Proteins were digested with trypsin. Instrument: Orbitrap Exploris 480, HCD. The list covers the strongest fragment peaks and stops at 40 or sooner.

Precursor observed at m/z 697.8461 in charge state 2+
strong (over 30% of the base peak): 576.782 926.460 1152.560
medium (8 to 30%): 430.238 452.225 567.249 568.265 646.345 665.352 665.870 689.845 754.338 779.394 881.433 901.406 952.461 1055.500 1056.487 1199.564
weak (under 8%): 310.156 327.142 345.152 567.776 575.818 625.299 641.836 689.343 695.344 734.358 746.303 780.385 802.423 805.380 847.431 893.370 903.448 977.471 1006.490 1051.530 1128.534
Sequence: ELPEFNEEFIK (0.99)
Elemental formula: C65H95N13O21; Monoisotopic mass: 1393.6765 Da; Precursor error: +0.8 ppm; Share of listed intensity explained: 48%; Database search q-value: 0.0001; Measured neutral mass: 1393.678 Da; Order not shown by the fragments: E1-L2, E7-K11
Peak assignments: 567.776 = y9-H2O(2+), 568.265 = y9-NH3(2+), 576.782 = y9(2+), 665.352 = y5, 746.303 = internal PEFNEE, 779.394 = y6, 926.460 = y7, 1055.500 = y8, 1152.560 = y9